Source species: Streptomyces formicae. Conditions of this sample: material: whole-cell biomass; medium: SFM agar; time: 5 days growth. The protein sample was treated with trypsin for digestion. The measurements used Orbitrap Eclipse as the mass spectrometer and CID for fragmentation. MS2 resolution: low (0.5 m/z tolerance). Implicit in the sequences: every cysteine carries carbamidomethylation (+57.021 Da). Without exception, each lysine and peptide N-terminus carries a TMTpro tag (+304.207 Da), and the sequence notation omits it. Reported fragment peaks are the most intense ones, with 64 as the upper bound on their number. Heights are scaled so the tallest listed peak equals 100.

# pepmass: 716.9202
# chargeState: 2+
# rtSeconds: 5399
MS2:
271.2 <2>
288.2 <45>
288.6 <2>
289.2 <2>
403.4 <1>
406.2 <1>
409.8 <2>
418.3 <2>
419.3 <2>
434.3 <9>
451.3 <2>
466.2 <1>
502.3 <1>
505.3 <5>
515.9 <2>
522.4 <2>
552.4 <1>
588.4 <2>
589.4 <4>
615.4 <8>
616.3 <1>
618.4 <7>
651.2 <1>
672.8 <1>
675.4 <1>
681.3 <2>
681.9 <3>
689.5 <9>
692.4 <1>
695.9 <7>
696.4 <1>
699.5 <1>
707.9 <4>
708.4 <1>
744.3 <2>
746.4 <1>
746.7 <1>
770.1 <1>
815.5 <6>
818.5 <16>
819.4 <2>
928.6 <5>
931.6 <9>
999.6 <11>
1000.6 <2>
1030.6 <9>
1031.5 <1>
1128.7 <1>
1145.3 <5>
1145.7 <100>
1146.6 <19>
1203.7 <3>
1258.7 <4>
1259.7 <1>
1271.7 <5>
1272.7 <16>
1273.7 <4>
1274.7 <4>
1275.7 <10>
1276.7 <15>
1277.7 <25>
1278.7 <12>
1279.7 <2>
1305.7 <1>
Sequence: EALAELVDLR (confidence 99%)
Molecular formula: C57[13C]7H110N14[15N]2O20 | Calculated mass: 1431.8258 Da | Error: +0.0 ppm | Matched intensity: 64% | Cleavages seen: 9 of 9 | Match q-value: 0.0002 | Protein match: Butyryl-CoA dehydrogenase (KY5_0786c, A0A291Q2W0) | Observed mass: 1431.826 Da
Peak identities: y2 (288.2); y4 (502.3); y5 (615.4); y7 (815.5); y8 (928.6); y9 (999.6); b1 (434.3); b2 (505.3); b3 (618.4); b4 (689.5); b5 (818.5); b6 (931.6); b7 (1030.6); b8 (1145.7); b9 (1258.7); precursor-18^2 (707.9); y5+i (616.3); b5+i (819.4); y9+i (1000.6); b7+i (1031.5); b8+i (1146.6); b9+i (1259.7)